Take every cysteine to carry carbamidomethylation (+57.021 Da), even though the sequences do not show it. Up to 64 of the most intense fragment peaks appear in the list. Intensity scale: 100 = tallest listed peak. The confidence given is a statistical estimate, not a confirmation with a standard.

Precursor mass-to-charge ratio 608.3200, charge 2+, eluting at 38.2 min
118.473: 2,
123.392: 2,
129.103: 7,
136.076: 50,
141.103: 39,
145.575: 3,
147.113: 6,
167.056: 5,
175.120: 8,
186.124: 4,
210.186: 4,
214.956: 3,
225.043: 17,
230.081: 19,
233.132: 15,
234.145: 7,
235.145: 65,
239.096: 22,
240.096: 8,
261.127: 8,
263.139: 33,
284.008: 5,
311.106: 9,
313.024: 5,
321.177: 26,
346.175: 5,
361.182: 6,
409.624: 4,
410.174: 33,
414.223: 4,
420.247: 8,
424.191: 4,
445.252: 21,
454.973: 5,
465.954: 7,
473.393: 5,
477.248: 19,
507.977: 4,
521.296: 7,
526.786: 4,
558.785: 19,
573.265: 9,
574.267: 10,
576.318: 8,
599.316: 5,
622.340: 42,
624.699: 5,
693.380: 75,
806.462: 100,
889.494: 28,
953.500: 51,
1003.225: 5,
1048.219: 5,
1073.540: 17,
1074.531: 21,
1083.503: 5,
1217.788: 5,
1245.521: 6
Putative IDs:
  VYM(ox)LATTVSSK (prob. 99%)
Modifications: oxidation on M3
Molecular formula: C53H90N12O18S
Species: Homo sapiens
Observed mass: 1214.625 Da
Stretches of unproven order: none
Peak identities:
129.10: y1-H2O
136.08: imm. Y
147.11: y1
233.13: int M(ox)L-CO
234.15: y2
235.15: a2
261.13: int M(ox)L
263.14: b2
311.11: int YM(ox)
321.18: y3
346.18: b3-CH4SO
410.17: b3
420.25: y4
424.19: int YM(ox)L
445.25: y9-CH4SO^2+
477.25: y9^2+
521.30: y5
526.79: y10-CH4SO^2+
558.79: y10^2+
576.32: p-CH4SO^2+
599.32: p-H2O^2+
622.34: y6
693.38: y7
806.46: y8
889.49: y9-CH4SO
953.50: y9

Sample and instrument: The biological material was derived from Homo sapiens. Precursor fragmentation: HCD.